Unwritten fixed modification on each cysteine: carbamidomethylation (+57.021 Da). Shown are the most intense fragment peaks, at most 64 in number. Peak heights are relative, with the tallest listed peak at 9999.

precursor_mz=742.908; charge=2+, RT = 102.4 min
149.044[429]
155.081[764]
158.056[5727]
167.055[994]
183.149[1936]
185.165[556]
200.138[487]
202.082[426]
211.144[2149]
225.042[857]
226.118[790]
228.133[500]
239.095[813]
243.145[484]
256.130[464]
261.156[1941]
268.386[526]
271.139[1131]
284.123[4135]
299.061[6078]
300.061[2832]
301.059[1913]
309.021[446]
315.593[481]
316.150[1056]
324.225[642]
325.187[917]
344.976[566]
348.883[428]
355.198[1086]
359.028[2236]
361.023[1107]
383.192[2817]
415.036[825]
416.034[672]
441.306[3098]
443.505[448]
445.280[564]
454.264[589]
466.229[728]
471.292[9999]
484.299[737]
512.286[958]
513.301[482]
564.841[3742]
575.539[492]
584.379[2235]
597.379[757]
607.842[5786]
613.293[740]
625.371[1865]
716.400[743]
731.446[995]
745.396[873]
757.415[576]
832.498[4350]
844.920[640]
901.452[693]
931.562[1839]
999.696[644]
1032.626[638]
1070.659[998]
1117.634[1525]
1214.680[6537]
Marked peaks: 155.081 internal PG, 158.056 b1, 183.149 internal LP-CO, 200.138 internal LN-CO, 211.144 internal LP, 228.133 internal LN, 243.145 a2, 261.156 y2, 271.139 b2, 284.123 internal PGE, 325.187 internal PLN, 383.192 internal PGEV, 454.264 y4-NH3, 471.292 y4, 584.379 y5, 607.842 y11(2+), 731.446 y6, 832.498 y7, 901.452 b8, 931.562 y8, 1117.634 y10, 1214.680 y11
Peptide candidates:
1. (carb)-NLPGEVTFLPLNK (almost certain, 99%)
Mods: carbamylation on the N-terminus | Elemental formula: C68H109N17O20 | Calculated mass: 1483.8035 Da | Explained intensity: 56% | Bonds covered: 9 of 12 | From protein: Structural maintenance of chromosomes protein 3 (SMC3, Q9UQE7) | Organism: Homo sapiens

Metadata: Organism(s): Homo sapiens. Sample conditions: strain: NB4; material: cells; medium: RPMI-1640; method: label-free nanoLC-MS/MS, Q Exactive, Top10 HCD. Fragmentation method: HCD.